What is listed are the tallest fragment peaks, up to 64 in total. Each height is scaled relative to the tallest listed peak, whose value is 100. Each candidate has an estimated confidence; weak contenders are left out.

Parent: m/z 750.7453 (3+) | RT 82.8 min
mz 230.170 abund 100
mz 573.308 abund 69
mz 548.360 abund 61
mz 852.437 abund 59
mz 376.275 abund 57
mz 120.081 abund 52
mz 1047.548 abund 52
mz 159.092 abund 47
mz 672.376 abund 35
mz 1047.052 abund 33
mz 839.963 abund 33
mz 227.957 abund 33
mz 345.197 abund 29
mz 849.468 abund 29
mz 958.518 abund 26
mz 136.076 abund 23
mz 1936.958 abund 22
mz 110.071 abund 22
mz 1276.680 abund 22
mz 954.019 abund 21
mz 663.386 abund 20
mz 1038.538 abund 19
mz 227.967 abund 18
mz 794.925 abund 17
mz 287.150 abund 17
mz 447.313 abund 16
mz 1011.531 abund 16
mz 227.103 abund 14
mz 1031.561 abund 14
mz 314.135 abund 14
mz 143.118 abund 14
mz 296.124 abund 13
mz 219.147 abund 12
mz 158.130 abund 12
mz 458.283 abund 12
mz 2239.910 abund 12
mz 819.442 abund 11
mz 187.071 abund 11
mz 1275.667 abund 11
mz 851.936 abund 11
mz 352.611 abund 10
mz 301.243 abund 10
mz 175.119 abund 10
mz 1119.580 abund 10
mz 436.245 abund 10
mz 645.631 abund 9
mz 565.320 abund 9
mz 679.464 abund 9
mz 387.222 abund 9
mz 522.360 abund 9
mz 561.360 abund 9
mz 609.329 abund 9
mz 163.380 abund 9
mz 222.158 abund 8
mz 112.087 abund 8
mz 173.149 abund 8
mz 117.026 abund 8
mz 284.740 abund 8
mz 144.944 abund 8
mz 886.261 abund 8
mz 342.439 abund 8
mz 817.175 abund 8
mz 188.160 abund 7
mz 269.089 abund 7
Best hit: (+229.16)-DIDVFRPESIWDTAK(+229.16) [99%]
Modifications: a TMT 6/10/11-plex tag on the N-terminus and a TMT 6/10/11-plex tag on K15; Formula: C97[13C]8H162N22[15N]2O30; Theoretical neutral mass: 2249.2098 Da; Error: +1.9 ppm; Matched intensity: 47%; Cleavages seen: 11 of 14; Observed mass: 2249.214 Da
Assignments: y1 376.275; y2 447.313; y3 548.360; y4 663.386; y5 849.468; y9 1275.667; b1 345.197; b2 458.283; b3 573.308; b4 672.376; b5 819.442; b12 2+ 851.936; b6-NH3 958.518; PES-H2O internal 296.124; PES internal 314.135; imm(R-NH3) 112.087; imm(F) 120.081; imm(W) 159.092; cleaved tag 230.170

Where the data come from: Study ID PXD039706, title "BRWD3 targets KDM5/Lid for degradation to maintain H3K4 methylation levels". Organism of origin: Drosophila melanogaster. Experimental condition: material: embryos; time: 18-24 h after egg laying; extract: anti-HA immunoprecipitation; mixed conditions: BRWD3-HA IP and Oregon-R control IP, 3 replicates each. Protease: trypsin. Mass spectrometer: Orbitrap Fusion. Fragmentation method: HCD.